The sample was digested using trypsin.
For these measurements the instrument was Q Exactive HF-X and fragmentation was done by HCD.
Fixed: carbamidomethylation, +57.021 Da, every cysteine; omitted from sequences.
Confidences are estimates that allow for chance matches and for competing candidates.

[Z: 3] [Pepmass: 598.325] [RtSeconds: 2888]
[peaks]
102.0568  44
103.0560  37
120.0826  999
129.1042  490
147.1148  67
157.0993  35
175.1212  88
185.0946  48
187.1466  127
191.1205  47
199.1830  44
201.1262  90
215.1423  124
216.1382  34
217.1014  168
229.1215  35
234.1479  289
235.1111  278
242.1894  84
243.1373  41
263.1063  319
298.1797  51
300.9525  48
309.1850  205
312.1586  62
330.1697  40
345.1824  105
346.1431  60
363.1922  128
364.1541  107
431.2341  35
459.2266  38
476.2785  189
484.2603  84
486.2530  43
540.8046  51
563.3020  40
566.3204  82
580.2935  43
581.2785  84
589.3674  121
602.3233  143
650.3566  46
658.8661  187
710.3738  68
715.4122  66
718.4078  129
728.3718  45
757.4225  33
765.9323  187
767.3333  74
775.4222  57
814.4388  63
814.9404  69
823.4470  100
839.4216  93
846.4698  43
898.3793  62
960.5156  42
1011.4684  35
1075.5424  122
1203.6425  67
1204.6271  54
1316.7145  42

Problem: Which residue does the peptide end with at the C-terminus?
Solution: Residue: lysine (K).

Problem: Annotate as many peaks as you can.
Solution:
- y1, 147.1148
- y2, 234.1479
- y3, 363.1922
- y4, 476.2785
- y5, 589.3674
- y6, 718.4078
- y8, 846.4698
- y9, 960.5156
- y11, 1203.6425
- y11(2+), 602.3233
- y12, 1316.7145
- y12(2+), 658.8661
- y13(2+), 715.4122
- y14(2+), 765.9323
- y15(2+), 823.4470
- b2, 263.1063
- b3, 364.1541
- y1-18, 129.1042
- y2-18, 216.1382
- y3-18, 345.1824
- y12-17(2+), 650.3566
- y14-17(2+), 757.4225
- y15-18(2+), 814.4388
- y15-17(2+), 814.9404
- b3-18, 346.1431
- b4-18, 459.2266
- a2, 235.1111
- int(TI-28), 187.1466
- int(TI), 215.1423
- int(LK), 242.1894
- int(EI), 243.1373
- int(DTI-18), 312.1586
- int(DTI), 330.1697
- immonium E, 102.0568
- immonium F, 120.0826

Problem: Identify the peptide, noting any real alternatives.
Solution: FDTILKDNGAEIIESK
How sure: 0.99

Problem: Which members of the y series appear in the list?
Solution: y1, y2, y3, y4, y5, y6, y8, y9, y11, y12, y13, y14 and y15.

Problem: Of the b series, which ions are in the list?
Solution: b2 and b3.

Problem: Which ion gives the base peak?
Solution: The ion immonium F accounts for m/z 120.0826: the immonium ion of phenylalanine.